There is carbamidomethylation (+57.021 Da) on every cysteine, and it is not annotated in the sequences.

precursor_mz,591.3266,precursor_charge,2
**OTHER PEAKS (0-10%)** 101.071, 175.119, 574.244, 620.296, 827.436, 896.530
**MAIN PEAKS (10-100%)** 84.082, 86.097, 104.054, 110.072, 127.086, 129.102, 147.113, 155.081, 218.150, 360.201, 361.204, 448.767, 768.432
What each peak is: y1 +K = 147.113, y2 +A = 218.150, y8 = 768.432, y9 +K = 896.530, y9++ = 448.767, b2 +GP = 155.081, b9 = 827.436, y1-H2O = 129.102, a2 = 127.086, immonium K-NH3 = 84.082, immonium L/I = 86.097, immonium M = 104.054, immonium H = 110.072
Putative IDs: {"GPMKGATIAHAK": "very strong"}
Modified residues: none; Chemical formula: C51H88N16O14S; Monoisotopic mass: 1180.6387 Da; Share of listed intensity explained: 85%; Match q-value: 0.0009; Source protein: AMP nucleosidase (PP_3662, Q88GQ6)

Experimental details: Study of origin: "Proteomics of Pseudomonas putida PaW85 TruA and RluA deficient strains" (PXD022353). The sample comes from Pseudomonas putida KT2440. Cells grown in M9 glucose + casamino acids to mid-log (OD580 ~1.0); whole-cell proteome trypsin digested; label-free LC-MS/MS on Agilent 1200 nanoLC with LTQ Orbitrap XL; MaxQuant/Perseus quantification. Sample details: strain: PaW85 (KT2440 isogenic); material: whole cells; genotype: rluA deletion; medium: M9 glucose + casamino acids; time: mid-log phase. Proteins were proteolysed with trypsin. For these measurements the instrument was LTQ Orbitrap XL.